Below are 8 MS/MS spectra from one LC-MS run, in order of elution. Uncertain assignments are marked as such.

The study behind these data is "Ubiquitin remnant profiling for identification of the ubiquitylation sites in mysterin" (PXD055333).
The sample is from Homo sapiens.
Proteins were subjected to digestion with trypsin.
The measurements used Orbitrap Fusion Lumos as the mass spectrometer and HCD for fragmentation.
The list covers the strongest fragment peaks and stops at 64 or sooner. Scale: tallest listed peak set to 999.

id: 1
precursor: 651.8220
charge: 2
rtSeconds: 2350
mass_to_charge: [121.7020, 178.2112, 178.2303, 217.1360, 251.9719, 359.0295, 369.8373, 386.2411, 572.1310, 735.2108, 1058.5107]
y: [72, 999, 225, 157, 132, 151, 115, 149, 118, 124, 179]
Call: LMGEDEK[GG]PAAK
How sure: tentative, 60%
Next best: another sequence or form, tentative, 40%
Measured neutral mass: 1301.629 Da
Identified fragments: y4+ at 386.2411; y9+ at 1058.5107; a2+ at 217.1360

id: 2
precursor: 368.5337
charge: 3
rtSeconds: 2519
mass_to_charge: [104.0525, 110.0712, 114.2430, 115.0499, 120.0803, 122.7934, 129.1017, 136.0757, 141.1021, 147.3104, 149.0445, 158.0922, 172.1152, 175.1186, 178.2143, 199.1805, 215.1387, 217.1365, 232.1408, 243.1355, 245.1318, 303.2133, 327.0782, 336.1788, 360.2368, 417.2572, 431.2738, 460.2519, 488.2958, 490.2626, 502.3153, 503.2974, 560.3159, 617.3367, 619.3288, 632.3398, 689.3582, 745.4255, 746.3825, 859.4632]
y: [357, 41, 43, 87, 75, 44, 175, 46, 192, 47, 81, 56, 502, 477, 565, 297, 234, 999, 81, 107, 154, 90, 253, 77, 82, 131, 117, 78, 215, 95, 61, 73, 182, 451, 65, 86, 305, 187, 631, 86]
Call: MIIEEAK[GG]R
How sure: confident, 98%
Elemental formula: C46H82N14O15S
Monoisotopic mass: 1102.5805 Da
Precursor mass error: -1.1 ppm
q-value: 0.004
Measured neutral mass: 1102.579 Da
Residues the ladder does not order: M1-I2
Identified fragments: y1+ at 175.1186; y2+ at 417.2572; y3+ at 488.2958; y4+ at 617.3367; y5+ at 746.3825; y6+ at 859.4632; b2+ at 245.1318; y1-NH3+ at 158.0922; a2+ at 217.1365; IE-CO internal at 215.1387; IE internal at 243.1355; imm(M) at 104.0525

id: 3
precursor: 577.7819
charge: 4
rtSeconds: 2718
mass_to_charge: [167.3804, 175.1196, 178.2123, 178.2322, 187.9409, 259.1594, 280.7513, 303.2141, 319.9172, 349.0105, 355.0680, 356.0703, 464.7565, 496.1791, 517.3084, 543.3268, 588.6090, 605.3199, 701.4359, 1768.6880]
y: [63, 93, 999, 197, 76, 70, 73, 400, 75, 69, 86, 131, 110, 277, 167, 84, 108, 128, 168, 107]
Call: HDQDPGYMHHK[GG]FAIVDKR
How sure: fairly confident, 90%
Elemental formula: C101H150N32O29S
Monoisotopic mass: 2307.0967 Da
Precursor mass error: +0.8 ppm
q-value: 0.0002
Organism: Homo sapiens
Measured neutral mass: 2307.098 Da
Residues the ladder does not order: H1-D4, P5-F12, A13-I14, V15-D16
Identified fragments: y1+ at 175.1196; y2+ at 303.2141; y4+ at 517.3084; y4++ at 259.1594; y6+ at 701.4359; b4+ at 496.1791

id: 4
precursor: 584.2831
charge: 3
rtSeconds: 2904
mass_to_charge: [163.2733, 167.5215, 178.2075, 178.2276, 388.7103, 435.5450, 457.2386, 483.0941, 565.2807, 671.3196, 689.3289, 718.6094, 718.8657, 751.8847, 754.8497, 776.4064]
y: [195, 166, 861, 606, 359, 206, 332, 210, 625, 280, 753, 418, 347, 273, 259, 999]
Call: K[GG]MTFSEHPYNNLR
How sure: fairly confident, 90%
Elemental formula: C76H115N23O23S
Monoisotopic mass: 1749.8257 Da
Precursor mass error: +1.0 ppm
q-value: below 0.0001
Measured neutral mass: 1749.827 Da
Residues the ladder does not order: T3-F4, S5-E6, P8-R13
Identified fragments: y6+ at 776.4064; y6++ at 388.7103; y7++ at 457.2386; y9++ at 565.2807; y11++ at 689.3289; y12++ at 754.8497

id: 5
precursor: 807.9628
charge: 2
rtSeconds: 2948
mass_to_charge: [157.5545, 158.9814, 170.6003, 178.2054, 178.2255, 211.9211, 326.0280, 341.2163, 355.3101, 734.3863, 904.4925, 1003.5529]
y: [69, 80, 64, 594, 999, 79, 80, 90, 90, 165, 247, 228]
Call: VLQATVVAVGSGSK[GG]GK
How sure: fairly confident, 85%
Next best: another sequence or form, doubtful, 15%
Elemental formula: C69H123N21O23
Monoisotopic mass: 1613.9101 Da
Precursor mass error: +0.6 ppm
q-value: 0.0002
Organism: Homo sapiens
Measured neutral mass: 1613.911 Da
Residues the ladder does not order: V1-Q3, A4-V6, A8-V9, G10-K16
Identified fragments: y7+ at 734.3863; y9+ at 904.4925; y10+ at 1003.5529; b3+ at 341.2163

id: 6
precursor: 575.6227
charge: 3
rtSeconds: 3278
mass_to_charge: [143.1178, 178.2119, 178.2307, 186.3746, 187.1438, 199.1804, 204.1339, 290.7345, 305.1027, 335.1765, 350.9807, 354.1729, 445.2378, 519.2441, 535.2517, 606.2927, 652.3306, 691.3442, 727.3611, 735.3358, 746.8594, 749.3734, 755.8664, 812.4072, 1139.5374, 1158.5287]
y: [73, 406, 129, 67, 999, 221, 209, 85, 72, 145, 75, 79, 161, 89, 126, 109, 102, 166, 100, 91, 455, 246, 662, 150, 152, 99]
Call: TIEK[GG]FEKEAAEMGK
How sure: fairly confident, 95%
Elemental formula: C74H121N19O26S
Monoisotopic mass: 1723.8451 Da
Precursor mass error: +0.7 ppm
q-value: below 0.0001
Measured neutral mass: 1723.846 Da
Residues the ladder does not order: F5-K7, A10-E11, G13-K14
Identified fragments: y2+ at 204.1339; y3+ at 335.1765; y5+ at 535.2517; y6+ at 606.2927; y7+ at 735.3358; y10+ at 1139.5374; y11++ at 691.3442; y12++ at 755.8664; y13++ at 812.4072; y12-H2O++ at 746.8594; a2+ at 187.1438

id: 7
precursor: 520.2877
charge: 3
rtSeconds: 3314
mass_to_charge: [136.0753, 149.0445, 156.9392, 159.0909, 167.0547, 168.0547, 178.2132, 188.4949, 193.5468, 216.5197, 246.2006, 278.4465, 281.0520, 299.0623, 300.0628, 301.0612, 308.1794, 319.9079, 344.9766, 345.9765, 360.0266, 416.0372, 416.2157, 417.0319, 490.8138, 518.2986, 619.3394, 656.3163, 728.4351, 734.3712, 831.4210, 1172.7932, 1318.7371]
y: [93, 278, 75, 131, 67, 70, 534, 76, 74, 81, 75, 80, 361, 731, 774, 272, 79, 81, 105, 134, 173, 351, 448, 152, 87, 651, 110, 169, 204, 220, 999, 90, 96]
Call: KIEFPLPDEKTK[GG]
How sure: tentative, 45%
Next best: KIEFPLPDEK[GG]TK, tentative, 45%
Localization is not certain.
Organism: Homo sapiens
Measured neutral mass: 1557.841 Da
Identified fragments, taking the likeliest candidate: y4+ at 619.3394; y5+ at 734.3712; y6+ at 831.4210; y6++ at 416.2157; b4+ at 518.2986; b5++ at 308.1794; b6+ at 728.4351

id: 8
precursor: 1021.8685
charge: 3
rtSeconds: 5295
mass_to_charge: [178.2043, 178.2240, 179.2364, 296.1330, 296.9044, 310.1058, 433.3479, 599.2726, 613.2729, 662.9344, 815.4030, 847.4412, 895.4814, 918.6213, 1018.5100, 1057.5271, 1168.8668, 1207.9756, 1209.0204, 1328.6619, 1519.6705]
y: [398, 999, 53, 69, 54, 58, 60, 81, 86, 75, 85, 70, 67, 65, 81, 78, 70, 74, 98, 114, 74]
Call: SAHFSTLAIK[GG]QNPLLAEAYSNLGNVYK
How sure: tentative, 60%
Next best: another sequence or form, tentative, 40%
Measured neutral mass: 3062.584 Da
Identified fragments: y9+ at 1057.5271; y12+ at 1328.6619; b3+ at 296.1330; b8+ at 815.4030; b6-H2O+ at 613.2729; b16-NH3++ at 895.4814